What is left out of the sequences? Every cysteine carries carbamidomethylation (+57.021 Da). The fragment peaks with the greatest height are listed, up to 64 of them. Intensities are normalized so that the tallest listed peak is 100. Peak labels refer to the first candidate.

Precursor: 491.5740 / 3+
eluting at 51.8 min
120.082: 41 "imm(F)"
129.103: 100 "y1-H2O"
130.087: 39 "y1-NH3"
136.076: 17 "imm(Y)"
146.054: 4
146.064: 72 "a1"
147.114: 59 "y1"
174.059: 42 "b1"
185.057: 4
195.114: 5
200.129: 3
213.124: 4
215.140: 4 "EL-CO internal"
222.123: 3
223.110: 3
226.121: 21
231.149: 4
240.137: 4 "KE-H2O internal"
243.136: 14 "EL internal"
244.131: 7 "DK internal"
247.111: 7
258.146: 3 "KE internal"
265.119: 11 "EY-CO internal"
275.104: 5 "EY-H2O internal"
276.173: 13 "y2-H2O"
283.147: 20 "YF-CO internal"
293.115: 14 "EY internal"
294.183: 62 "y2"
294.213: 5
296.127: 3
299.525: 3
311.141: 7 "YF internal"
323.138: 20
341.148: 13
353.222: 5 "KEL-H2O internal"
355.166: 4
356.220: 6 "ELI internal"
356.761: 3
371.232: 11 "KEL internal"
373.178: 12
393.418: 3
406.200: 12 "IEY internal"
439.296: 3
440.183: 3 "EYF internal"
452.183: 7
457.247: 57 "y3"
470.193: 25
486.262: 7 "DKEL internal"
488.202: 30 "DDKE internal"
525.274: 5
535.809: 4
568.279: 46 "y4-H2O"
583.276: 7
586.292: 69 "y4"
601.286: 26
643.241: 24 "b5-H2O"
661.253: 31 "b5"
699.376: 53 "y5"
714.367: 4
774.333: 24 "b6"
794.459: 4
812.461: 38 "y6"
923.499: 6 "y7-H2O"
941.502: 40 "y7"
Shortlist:
* [+42.0106]-MDDKELIEYFK	firm
Modifications: acetylation on the N-terminus | Formula: C67H101N13O22S | Theoretical neutral mass: 1471.6905 Da | Protein: Translation initiation factor eIF2B subunit alpha (EIF2B1, Q14232) | Taxon: Homo sapiens | Order not fixed by the main ion series: D2-K4

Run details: Taxon: Homo sapiens. The proteins were cleaved with trypsin. Fragmentation technique: HCD.